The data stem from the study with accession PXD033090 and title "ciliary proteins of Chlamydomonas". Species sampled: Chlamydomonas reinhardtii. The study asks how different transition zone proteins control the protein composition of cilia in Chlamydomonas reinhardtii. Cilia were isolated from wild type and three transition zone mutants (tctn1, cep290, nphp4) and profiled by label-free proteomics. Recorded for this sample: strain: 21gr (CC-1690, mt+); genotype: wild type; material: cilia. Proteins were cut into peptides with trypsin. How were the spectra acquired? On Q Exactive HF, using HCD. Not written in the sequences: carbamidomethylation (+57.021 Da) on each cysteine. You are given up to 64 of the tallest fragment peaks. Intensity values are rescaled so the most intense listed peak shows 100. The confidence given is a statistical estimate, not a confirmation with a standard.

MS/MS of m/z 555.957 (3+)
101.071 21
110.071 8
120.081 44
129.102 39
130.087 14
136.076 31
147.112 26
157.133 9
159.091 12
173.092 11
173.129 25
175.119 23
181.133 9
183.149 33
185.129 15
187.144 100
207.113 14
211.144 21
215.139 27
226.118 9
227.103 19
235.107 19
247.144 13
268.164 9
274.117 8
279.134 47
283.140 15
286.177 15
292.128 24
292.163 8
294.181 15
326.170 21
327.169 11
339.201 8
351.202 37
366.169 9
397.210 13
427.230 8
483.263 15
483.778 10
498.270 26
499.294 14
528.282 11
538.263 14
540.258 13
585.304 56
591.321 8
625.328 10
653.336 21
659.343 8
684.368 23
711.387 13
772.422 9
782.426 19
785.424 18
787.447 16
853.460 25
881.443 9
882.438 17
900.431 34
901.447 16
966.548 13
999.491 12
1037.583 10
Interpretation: KYTYPIDTVSFGFK (0.99)
Chemical formula: C81H116N16O22; Monoisotopic mass: 1664.8450 Da; Matched intensity: 40%; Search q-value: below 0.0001; Source protein: Uncharacterized protein (CHLRE_09g392282v5, A0A2K3DE97); Taxon: Chlamydomonas reinhardtii; Observed mass: 1664.849 Da; Order taken from the database: K1-Y2, T3-P5
Interpreted peaks:
| m/z | ion |
|---|---|
| 147.112 | y1 |
| 294.181 | y2 |
| 351.202 | y3 |
| 498.270 | y4 |
| 585.304 | y5 |
| 684.368 | y6 |
| 785.424 | y7 |
| 900.431 | y8 |
| 292.163 | b2 |
| 653.336 | b5 |
| 327.169 | b5++ |
| 881.443 | b7 |
| 129.102 | y1-H2O |
| 130.087 | y1-NH3 |
| 882.438 | y8-H2O |
| 538.263 | b4-H2O |
| 274.117 | int. SFG-H2O |
| 292.128 | int. SFG |
| 326.170 | int. PID |
| 120.081 | Imm-F |
| 136.076 | Imm-Y |
Likely interfering peptide: TIEATLALAAGLHTAGR (3+, m/z 555.98): y1 175.119, b2 215.139, y7 711.387, y8 782.426, y9 853.460, y10 966.548, y11 1037.583